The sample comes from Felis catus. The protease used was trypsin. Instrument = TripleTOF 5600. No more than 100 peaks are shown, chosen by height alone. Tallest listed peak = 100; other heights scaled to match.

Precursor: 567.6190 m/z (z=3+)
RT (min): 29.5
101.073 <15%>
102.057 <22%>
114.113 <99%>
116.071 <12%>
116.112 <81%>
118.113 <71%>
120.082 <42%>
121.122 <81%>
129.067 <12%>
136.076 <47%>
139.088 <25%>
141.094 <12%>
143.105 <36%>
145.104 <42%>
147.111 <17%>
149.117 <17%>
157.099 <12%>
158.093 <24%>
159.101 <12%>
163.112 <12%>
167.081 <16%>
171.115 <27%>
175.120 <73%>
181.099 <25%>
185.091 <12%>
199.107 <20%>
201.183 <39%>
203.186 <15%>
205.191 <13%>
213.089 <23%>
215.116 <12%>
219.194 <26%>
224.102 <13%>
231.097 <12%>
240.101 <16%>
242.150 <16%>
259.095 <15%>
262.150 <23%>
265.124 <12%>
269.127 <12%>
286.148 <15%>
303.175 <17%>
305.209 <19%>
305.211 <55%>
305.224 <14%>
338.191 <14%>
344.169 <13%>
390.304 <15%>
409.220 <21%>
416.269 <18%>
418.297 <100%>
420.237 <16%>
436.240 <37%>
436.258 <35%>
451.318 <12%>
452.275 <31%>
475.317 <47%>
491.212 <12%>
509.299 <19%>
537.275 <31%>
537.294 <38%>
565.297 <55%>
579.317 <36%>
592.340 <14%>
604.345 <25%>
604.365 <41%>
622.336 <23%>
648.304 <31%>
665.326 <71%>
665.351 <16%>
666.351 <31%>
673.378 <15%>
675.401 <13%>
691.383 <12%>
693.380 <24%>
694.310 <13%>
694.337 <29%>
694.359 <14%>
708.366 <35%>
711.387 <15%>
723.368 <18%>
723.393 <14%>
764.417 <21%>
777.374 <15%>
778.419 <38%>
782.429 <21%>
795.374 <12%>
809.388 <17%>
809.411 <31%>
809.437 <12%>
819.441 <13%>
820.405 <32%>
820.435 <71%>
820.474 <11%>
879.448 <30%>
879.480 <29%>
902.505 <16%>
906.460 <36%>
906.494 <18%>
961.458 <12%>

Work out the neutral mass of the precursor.
Result 1699.835 Da; calc: (m/z − 1.00728) × 3.

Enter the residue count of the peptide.
Length: 11 residues.

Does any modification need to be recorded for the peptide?
Yes. To report: an iTRAQ 8-plex tag on the N-terminus.

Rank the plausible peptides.
[+304.2054]-MEETPTEYLQR
Probability correct: 99%
Not ruled out: none close

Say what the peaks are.
| m/z | ion |
|---|---|
| 175.12 | y1 +R |
| 303.18 | y2 +Q |
| 416.27 | y3 +L |
| 579.32 | y4 +Y |
| 708.37 | y5 +E |
| 809.41 | y6 +T |
| 906.46 | y7 +P |
| 436.26 | b1 +[+304.2054]-M |
| 565.30 | b2 +E |
| 694.34 | b3 +E |
| 795.37 | b4 +T |
| 158.09 | y1-NH3 |
| 286.15 | y2-NH3 |
| 777.37 | b4-H2O |
| 537.29 | a2 |
| 666.35 | a3 |
| 491.21 | int(PTEY) |
| 136.08 | imm. Y |
| 305.21 | tag ion |
| 114.11 | reporter |
| 116.11 | reporter |
| 118.11 | reporter |
| 121.12 | reporter |

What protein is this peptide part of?
ABC transporter domain-containing protein (ABCF1, A0ABI7ZVV5), residues 700 to 710.

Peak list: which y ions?
y1, y2, y3, y4, y5, y6 and y7.

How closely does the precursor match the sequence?
Against the calculated m/z of 567.6204, the error is -2.5 ppm.